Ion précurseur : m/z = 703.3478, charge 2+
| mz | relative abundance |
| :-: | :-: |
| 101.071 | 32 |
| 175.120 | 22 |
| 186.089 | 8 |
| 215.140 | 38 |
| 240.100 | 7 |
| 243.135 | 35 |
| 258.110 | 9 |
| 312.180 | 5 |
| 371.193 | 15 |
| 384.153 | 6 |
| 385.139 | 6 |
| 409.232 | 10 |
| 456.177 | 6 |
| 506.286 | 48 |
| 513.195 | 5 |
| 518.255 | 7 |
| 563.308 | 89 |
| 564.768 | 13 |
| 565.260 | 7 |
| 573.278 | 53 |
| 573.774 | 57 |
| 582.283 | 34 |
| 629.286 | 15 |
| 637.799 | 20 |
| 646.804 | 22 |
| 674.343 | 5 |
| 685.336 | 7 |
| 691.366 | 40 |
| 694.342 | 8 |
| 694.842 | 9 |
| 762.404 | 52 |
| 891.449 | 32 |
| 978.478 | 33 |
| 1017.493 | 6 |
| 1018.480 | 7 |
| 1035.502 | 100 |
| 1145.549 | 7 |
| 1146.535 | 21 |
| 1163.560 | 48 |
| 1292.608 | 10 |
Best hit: IEQGSEAQGPPHR, very strong, 99%
Modified residues: none
Calculated mass: 1404.6746 Da
Precursor mass error: +4.6 ppm
Bonds covered: 12 of 12
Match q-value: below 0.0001
Precursor neutral mass: 1404.681 Da
Peak identities:
y10 1035.502
y5 563.308
y11-17^2+ 573.774
y11-18^2+ 573.278
y7 762.404
y11 1163.560
y4 506.286
y6 691.366
a2 215.140
b2 243.135
y11^2+ 582.283
y9 978.478
imm. Q 101.071
y8 891.449
y1 175.120
y12^2+ 646.804
y11-17 1146.535
y12-18^2+ 637.799
b3 371.193
y12 1292.608
y3 409.232
precursor-17^2+ 694.842
internal EQ 258.110
precursor-18^2+ 694.342
internal QG 186.089
y10-17 1018.480
y11-18 1145.549
internal EQ-18 240.100
y10^2+ 518.255
y10-18 1017.493
y2 312.180
y6-17 674.343

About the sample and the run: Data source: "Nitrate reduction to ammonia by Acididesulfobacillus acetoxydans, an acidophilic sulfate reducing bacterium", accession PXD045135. The sample analysed here came from Acididesulfobacillus acetoxydans. Sample details: strain: DSM 29876; material: cells; medium: anoxic basal medium with glycerol and yeast extract; time: mid-exponential phase; treatment: nitrate as electron acceptor (20 mM nitrate). The protease used was trypsin. Fragmentation by HCD; spectra measured on Orbitrap Exploris 480.